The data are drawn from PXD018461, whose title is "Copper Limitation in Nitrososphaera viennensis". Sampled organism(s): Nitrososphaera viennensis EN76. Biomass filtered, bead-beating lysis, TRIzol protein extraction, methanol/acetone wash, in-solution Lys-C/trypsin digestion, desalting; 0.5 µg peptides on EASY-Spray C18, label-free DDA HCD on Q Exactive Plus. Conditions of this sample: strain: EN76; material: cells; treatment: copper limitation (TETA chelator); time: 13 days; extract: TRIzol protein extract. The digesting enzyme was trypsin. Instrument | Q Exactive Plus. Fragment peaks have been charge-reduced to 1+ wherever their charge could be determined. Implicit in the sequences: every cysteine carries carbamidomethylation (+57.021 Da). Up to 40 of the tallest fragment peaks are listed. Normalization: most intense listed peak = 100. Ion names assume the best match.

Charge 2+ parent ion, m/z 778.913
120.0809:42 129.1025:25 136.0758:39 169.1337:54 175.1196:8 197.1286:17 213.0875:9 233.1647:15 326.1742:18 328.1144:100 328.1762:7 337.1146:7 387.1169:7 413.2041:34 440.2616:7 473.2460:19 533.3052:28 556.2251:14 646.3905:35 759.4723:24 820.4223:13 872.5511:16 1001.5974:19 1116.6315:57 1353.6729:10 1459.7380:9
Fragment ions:
m/z 175.1196: y1
m/z 213.0875: b2
m/z 328.1144: b3
m/z 533.3052: y5
m/z 556.2251: b5
m/z 646.3905: y6
m/z 759.4723: y7
m/z 872.5511: y8
m/z 1001.5974: y9
m/z 1116.6315: y10
Top candidate: PDDIDELLLSALSR [near certain]
PTMs: none | Chemical formula: C67H113N17O25 | Calculated monoisotopic mass: 1555.8094 Da | Matched intensity: 49% | Source protein: Putative GAF sensor protein (NVIE_014800, A0A060HQ98) | Position in protein: 2-15 | Residues the ladder does not order: P1-D2, S10-S13